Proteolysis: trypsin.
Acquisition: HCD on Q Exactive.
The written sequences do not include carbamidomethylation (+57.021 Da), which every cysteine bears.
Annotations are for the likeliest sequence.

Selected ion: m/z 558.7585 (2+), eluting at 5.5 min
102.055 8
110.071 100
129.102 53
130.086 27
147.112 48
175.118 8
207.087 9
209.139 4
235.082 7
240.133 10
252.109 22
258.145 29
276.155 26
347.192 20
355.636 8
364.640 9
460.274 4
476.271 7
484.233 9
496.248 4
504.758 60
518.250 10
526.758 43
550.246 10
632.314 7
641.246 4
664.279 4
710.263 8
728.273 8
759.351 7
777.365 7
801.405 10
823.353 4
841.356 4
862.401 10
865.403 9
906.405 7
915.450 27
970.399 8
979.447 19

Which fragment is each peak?
110.071 [imm. H]; 129.102 [y1-H2O+]; 147.112 [y1+]; 526.758 [p-CH4SO++]; 258.145 [y2-H2O+]; 130.086 [y1-NH3+]; 915.450 [y8-CH4SO+]; 276.155 [y2+]; 252.109 [b2+]; 979.447 [y8+]; 550.246 [p-NH3++]; 801.405 [y7-CH4SO+]; 865.403 [y7+]; 364.640 [b6++]; 710.263 [b6-H2O+]; 355.636 [b6-H2O++]; 102.055 [imm. E]; 728.273 [b6+]; 970.399 [b8+]; 476.271 [y4+]; 235.082 [b2-NH3+]; 906.405 [b8-CH4SO+]; 777.365 [b7-CH4SO+]; 641.246 [b5+]; 664.279 [b6-CH4SO+]; 841.356 [b7+]; 823.353 [b7-H2O+]

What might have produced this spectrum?
HNNM[Oxidation]QSLEK 0.99

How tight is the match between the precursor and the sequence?
The calculated m/z is 558.7588, so the error is -0.5 ppm.

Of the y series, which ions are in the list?
y1, y2, y4, y7 and y8.

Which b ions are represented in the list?
b2, b5, b6, b7 and b8.